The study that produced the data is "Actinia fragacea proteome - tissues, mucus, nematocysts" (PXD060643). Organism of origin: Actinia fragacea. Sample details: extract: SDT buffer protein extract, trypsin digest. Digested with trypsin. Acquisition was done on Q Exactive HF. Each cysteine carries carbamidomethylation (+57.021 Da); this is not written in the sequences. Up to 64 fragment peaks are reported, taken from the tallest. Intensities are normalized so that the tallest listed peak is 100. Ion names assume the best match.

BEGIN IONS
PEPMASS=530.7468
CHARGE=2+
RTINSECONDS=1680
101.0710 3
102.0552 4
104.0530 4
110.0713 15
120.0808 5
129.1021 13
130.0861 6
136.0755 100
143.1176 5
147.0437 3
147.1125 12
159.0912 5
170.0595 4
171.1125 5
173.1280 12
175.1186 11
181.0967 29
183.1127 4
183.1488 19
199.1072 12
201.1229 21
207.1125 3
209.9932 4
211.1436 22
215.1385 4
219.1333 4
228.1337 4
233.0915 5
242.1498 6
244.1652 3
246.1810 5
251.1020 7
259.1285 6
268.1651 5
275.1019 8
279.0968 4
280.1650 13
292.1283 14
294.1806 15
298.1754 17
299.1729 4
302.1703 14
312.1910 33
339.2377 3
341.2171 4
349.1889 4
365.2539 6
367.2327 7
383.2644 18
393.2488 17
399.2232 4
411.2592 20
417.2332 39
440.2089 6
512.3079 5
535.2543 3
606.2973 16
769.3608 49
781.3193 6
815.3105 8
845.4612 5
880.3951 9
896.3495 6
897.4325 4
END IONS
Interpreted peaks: {"175.1186": "y1 +R", "606.2973": "y5", "769.3608": "y6 +Y", "292.1283": "b2 +YQ", "880.3951": "y7-NH3", "440.2089": "y7-H2O²⁺", "275.1019": "b2-NH3", "101.0710": "imm(Q)", "136.0755": "imm(Y)", "159.0912": "imm(W)"}
Likeliest peptide: YQYGSTWR
Estimated confidence: firm
Close rivals: none
PTMs: none
Formula: C49H65N13O14
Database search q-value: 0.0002
Order not fixed by the main ion series: Y1-Q2, G4-W7
Further peaks fit a co-eluting peptide: YDDMADAMK [z=2] - y1 147.1125, b2 279.0968, y3 349.1889, y5 535.2543, y7 781.3193, y8 896.3495